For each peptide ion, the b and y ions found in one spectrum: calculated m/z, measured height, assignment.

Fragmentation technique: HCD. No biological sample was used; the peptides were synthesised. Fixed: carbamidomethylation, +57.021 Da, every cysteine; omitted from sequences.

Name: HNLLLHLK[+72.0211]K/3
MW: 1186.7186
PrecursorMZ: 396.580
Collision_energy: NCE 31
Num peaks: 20
147.113 49 y1
230.660 3 y3 2+
239.642 5 b4 2+
252.109 33 b2
299.190 71 y4 2+
347.229 66 y2
355.732 7 y5 2+
364.714 21 b6 2+
365.193 89 b3
412.274 7 y6 2+
460.313 100 y3
468.816 9 y7 2+
478.277 84 b4
521.314 20 b8 2+
525.837 33 y8 2+
591.361 54 b5
597.372 59 y4
710.456 29 y5
728.420 2 b6
823.540 20 y6

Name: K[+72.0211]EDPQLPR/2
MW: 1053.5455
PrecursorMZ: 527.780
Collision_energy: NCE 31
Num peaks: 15
175.119 13 y1
272.172 30 y2
305.687 4 y5 2+
330.166 20 b2
363.201 1 y6 2+
385.256 7 y3
392.198 1 b6 2+
445.193 23 b3
513.314 5 y4
542.246 1 b4
610.367 100 y5
670.304 2 b5
725.394 29 y6
783.388 4 b6
854.437 13 y7

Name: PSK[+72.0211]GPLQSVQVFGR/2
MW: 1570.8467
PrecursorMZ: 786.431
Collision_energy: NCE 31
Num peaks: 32
175.119 9 y1
185.092 9 b2
232.140 25 y2
379.209 29 y3
385.208 20 b3
442.230 23 b4
460.751 1 y8 2+
478.277 20 y4
517.293 2 y9 2+
539.282 4 b5
565.819 15 y10 2+
594.330 8 y11 2+
606.336 22 y5
652.366 6 b6
694.388 19 y12 2+
699.375 1 b13 2+
705.404 15 y6
737.904 5 y13 2+
780.425 9 b7
792.436 53 y7
867.457 3 b8
920.495 34 y8
966.525 4 b9
1033.579 7 y9
1094.584 3 b10
1130.632 66 y10
1187.653 100 y11
1193.652 3 b11
1340.721 1 b12
1387.769 10 y12
1397.742 1 b13
1474.801 11 y13

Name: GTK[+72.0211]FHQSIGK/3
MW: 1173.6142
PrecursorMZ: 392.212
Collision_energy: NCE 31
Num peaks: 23
147.113 100 y1
159.076 45 b2
159.113 2 y3 2+
180.100 5 b3 2+
204.134 81 y2
266.658 2 y5 2+
317.218 14 y3
335.188 39 y6 2+
359.193 8 b3
404.250 26 y4
408.722 53 y7 2+
429.709 5 b7 2+
486.251 1 b8 2+
506.261 9 b4
508.780 89 y8 2+
514.762 4 b9 2+
532.309 32 y5
559.304 9 y9 2+
643.320 4 b5
669.368 33 y6
771.378 1 b6
816.436 8 y7
858.410 1 b7

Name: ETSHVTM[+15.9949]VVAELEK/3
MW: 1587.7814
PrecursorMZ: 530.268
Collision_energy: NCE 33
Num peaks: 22
147.113 21 y1
195.123 1 y3 2+
231.098 2 b2
276.155 18 y2
344.697 2 y6 2+
389.239 26 y3
401.674 7 b7 2+
451.208 4 b8 2+
455.188 5 b4
518.273 17 y9 2+
518.282 17 y4
554.257 4 b5
589.319 100 y5
655.305 6 b6
679.853 4 y12 2+
688.388 55 y6
730.377 2 y13 2+
787.456 20 y7
802.340 18 b7
901.408 16 b8
934.491 2 y8
1035.539 3 y9

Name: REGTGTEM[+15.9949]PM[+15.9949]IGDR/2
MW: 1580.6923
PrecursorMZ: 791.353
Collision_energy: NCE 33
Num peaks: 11
175.119 100 y1
286.151 16 b2
343.172 5 b3
347.167 8 y3
444.220 5 b4
460.251 8 y4
602.289 9 b6
704.340 10 y6
731.332 48 b7
878.367 16 b8
1407.588 9 b13

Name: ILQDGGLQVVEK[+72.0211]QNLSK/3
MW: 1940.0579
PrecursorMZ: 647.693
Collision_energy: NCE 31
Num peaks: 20
147.113 47 y1
227.175 29 b2
234.145 77 y2
295.169 4 y5 2+
347.229 11 y3
355.234 6 b3
461.272 74 y4
470.261 2 b4
509.282 8 y8 2+
527.282 2 b5
584.304 37 b6
589.330 56 y5
697.388 13 b7
789.446 40 y6
825.446 9 b8
918.489 100 y7
924.515 12 b9
1017.557 70 y8
1116.626 6 y9
1244.684 5 y10

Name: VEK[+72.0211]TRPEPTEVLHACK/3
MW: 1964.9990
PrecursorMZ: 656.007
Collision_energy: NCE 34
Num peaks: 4
147.113 100 y1
229.118 70 b2
640.819 29 y11 2+
912.479 26 b7